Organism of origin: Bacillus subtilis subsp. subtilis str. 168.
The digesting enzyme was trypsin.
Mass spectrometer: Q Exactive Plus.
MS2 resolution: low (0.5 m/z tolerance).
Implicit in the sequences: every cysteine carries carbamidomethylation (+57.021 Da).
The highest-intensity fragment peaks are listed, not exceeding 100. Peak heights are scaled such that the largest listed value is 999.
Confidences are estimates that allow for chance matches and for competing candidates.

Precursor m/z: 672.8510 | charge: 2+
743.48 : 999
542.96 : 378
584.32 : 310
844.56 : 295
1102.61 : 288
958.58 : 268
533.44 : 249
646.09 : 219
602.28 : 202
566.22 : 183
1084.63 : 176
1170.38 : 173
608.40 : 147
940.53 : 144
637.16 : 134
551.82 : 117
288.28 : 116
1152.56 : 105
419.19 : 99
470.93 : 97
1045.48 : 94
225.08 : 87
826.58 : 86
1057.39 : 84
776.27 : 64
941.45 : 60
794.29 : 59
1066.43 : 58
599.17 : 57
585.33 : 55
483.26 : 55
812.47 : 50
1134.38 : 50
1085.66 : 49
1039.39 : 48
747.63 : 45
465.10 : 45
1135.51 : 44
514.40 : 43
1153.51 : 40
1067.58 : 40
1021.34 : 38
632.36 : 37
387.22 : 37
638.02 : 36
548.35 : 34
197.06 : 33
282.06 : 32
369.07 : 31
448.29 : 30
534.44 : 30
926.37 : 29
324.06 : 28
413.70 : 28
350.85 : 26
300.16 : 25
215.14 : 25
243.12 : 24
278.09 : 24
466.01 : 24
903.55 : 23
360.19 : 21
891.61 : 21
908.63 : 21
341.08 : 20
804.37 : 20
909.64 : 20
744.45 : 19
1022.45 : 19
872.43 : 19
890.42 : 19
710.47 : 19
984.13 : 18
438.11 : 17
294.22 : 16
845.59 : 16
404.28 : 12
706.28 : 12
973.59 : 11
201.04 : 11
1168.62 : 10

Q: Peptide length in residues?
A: It has 12 residues.

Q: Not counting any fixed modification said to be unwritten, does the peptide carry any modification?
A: Yes. To be listed: acetylation on the N-terminus.

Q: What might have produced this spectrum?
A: [+42.0106]-SLGSNTPINMIR - 85%

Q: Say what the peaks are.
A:
- 288.28: y2
- 419.19: y3
- 533.44: y4
- 646.09: y5
- 743.48: y6
- 844.56: y7
- 958.58: y8
- 1045.48: y9
- 1102.61: y10
- 551.82: y10 2+
- 608.40: y11 2+
- 243.12: b2
- 300.16: b3
- 387.22: b4
- 602.28: b6
- 812.47: b8
- 926.37: b9
- 1057.39: b10
- 1170.38: b11
- 826.58: y7-H2O
- 940.53: y8-H2O
- 470.93: y8-H2O 2+
- 1084.63: y10-H2O
- 542.96: y10-H2O 2+
- 225.08: b2-H2O
- 282.06: b3-H2O
- 369.07: b4-H2O
- 483.26: b5-H2O
- 584.32: b6-H2O
- 794.29: b8-H2O
- 1039.39: b10-H2O
- 1152.56: b11-H2O
- 215.14: a2
- 534.44: y4 isotope
- 744.45: y6 isotope
- 845.59: y7 isotope

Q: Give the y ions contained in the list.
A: y2, y3, y4, y5, y6, y7, y8, y9, y10 and y11.

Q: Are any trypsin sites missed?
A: No missed cleavages.